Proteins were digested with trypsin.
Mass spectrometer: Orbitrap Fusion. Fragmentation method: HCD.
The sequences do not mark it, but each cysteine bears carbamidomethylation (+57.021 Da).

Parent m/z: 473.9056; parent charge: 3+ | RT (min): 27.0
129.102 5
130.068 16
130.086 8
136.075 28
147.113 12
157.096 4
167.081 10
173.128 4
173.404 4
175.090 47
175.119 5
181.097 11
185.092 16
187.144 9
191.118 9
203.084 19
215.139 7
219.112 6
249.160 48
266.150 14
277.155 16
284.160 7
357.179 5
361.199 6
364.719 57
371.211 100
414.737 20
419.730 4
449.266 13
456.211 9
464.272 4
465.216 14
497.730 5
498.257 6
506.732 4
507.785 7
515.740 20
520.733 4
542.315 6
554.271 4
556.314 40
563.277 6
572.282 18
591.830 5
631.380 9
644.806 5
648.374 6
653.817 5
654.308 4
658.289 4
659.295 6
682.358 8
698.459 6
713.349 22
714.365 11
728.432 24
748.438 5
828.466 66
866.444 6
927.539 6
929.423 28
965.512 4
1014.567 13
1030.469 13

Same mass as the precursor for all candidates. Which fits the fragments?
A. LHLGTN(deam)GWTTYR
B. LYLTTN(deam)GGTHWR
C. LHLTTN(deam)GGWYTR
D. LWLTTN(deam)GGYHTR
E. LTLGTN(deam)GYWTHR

The answer is B. Looking at matched b and y ions, we get 2 for A, 12 for B, 2 for C, 2 for D and 3 for E.

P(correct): 95%
What each peak is:
ion	m/z
imm. Y	136.075
y1	175.119
a2	249.160
b2	277.155
y6(2+)	357.179
y2	361.199
y8-H2O(2+)	456.211
y8(2+)	465.216
y3	498.257
y9-H2O(2+)	506.732
y9(2+)	515.740
y10-H2O(2+)	563.277
y10(2+)	572.282
y11-H2O(2+)	644.806
y11(2+)	653.817
y6	713.349
y8	929.423
y9	1030.469